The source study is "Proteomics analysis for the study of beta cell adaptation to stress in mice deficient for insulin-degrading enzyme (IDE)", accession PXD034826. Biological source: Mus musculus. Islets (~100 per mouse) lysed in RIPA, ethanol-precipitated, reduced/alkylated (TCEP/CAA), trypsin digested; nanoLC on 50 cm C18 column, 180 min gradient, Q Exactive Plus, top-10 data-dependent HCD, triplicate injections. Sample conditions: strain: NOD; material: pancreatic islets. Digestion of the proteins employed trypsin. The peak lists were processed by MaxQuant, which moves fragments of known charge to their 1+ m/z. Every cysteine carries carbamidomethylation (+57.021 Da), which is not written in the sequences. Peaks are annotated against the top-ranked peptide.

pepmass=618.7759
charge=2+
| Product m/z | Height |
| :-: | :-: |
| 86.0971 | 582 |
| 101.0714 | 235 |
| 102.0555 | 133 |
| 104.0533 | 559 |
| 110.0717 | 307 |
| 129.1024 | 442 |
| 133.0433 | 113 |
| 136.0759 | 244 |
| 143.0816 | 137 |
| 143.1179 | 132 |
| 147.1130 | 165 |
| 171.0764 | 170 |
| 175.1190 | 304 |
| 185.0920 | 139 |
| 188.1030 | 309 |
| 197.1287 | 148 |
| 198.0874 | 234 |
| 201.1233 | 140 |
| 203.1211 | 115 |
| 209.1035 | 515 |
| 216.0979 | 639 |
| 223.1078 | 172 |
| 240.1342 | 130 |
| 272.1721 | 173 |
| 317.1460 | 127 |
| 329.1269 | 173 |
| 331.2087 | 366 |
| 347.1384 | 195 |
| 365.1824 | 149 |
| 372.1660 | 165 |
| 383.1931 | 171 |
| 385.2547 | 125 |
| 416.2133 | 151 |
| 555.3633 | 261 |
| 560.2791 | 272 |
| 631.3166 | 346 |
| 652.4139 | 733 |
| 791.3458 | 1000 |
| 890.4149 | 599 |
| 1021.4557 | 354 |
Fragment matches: 175.1190 (y1); 331.2087 (y3); 560.2791 (y6); 631.3166 (y7); 791.3458 (y8); 890.4149 (y9); 1021.4557 (y10); 216.0979 (b2); 347.1384 (b3); 198.0874 (b2-H2O); 329.1269 (b3-H2O); 188.1030 (a2); 104.0533 (imm. M); 133.0433 (imm. C(cam))
Peptide matches:
1. NTMVCAGGDGVR: 0.99
Mods: only the fixed ones
Elemental formula: C47H81N17O18S2
Share of listed intensity explained: 48%
Backbone bonds with an ion: 7 of 11
Protein match: Chymotrypsin-like elastase family member 1 (Cela1, Q91X79)
Position in protein: 196-207
Species: Mus musculus